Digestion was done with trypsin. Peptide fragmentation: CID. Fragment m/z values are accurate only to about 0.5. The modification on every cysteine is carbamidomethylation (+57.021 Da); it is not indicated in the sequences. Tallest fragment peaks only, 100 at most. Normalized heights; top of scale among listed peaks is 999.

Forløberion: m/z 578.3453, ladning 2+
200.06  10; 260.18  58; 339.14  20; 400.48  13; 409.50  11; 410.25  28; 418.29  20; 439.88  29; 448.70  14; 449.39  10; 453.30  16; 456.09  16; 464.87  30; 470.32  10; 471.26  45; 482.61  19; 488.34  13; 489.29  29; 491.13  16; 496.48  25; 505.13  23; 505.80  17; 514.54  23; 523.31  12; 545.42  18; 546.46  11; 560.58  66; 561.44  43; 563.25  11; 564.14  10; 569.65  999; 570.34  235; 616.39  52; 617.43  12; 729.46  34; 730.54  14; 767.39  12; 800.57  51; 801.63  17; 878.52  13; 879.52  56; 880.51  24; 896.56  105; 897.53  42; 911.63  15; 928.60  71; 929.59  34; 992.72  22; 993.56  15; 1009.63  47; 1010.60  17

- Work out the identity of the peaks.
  {"y2": 260.18, "y5": 616.39, "y6": 729.46, "y7": 800.57, "y8": 928.60, "y8++": 464.87, "y9++": 514.54, "b8": 896.56, "b4-NH3": 410.25, "b8-NH3": 879.52, "b9-NH3": 992.72, "precursor-H2O++": 569.65, "y5 isotope": 617.43, "y6 isotope": 730.54, "y7 isotope": 801.63, "b8-NH3 isotope": 880.51, "b8 isotope": 897.53, "y8 isotope": 929.59, "b9-NH3 isotope": 993.56}

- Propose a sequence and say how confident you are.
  {"QVQAIAREIK": "secure"}

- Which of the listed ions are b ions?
  b8.

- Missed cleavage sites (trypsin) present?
  Missed cleavages: 1; C-terminal to R7.

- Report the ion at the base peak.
  m/z 569.65 is assigned as precursor-H2O++, that is, the whole peptide after loss of water.

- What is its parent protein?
  Ribosomal silencing factor RsfS (rsfS, P54457), residues 47 to 56.